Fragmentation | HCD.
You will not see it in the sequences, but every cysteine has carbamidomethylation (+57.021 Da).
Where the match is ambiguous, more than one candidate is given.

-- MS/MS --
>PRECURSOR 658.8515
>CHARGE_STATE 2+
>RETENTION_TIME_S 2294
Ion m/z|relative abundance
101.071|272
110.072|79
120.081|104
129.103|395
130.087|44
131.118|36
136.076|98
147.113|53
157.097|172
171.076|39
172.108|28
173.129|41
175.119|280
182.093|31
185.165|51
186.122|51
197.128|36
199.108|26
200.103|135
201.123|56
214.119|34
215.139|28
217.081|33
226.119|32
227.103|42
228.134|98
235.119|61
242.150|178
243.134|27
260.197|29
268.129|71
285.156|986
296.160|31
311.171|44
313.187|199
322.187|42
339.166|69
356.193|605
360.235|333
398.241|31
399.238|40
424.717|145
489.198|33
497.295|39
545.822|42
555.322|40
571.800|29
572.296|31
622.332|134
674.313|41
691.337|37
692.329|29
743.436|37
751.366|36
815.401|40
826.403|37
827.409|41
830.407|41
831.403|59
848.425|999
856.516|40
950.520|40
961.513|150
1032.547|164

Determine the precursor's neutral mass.
1315.688 Da [(m/z − 1.00728) × 2].

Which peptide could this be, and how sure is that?
[+43.0058]-IQALPEFDGKR
Confidence in the match: high

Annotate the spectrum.
848.425 is y7, 285.156 is b2, 356.193 is b3, 129.103 is a1, 360.235 is y3, 175.119 is y1, 101.071 is immonium Q, 313.187 is QAL internal, 157.097 is b1, 1032.547 is y9, 961.513 is y8, 424.717 is y7^2, 200.103 is QA internal, 622.332 is y5, 120.081 is immonium F, 268.129 is b2-NH3, 339.166 is b3-NH3, 831.403 is y7-NH3, 186.122 is GK internal, 227.103 is PE internal, 674.313 is PEFDGK internal, 751.366 is y6, 489.198 is PEFD internal, 572.296 is y10-NH3^2, 571.800 is b10^2, 172.108 is QA-CO internal, 199.108 is PE-CO internal